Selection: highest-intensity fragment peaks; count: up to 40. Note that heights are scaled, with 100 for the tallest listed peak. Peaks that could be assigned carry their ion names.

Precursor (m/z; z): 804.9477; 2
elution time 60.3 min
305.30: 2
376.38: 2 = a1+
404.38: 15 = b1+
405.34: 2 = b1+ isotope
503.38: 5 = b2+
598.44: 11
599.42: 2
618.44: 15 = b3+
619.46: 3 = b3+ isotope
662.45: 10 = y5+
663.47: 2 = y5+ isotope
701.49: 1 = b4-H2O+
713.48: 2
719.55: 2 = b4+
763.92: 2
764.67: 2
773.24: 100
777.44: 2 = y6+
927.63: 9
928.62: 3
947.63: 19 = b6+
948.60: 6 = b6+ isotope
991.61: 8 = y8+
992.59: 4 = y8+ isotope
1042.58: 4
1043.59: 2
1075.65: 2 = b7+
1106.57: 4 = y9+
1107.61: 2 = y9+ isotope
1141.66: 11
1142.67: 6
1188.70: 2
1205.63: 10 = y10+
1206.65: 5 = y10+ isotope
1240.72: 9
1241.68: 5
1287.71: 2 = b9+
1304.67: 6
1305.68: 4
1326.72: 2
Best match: (+304.21)-VVDTIDQLVM(+15.99)R
Est. probability: 99%
PTMs: an iTRAQ 8-plex tag on the N-terminus and oxidation on M10
Precursor mass error: -3.2 ppm
Intensity explained: 40%
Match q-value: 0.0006
Source protein: Splicing factor, arginine/serine-rich 14 (Predicted) (Sugp2, A6KA71)
Position in protein: 569-579
Stretches of unproven order: L8-V9, M10-R11

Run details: Taxon: Rattus rattus. Recorded for this sample: material: INS-1E insulinoma cells; strain: INS-1E. Enzyme: trypsin. The measurements used LTQ Orbitrap Velos as the mass spectrometer and CID for fragmentation. Expect fragment mass errors of up to 0.5 m/z.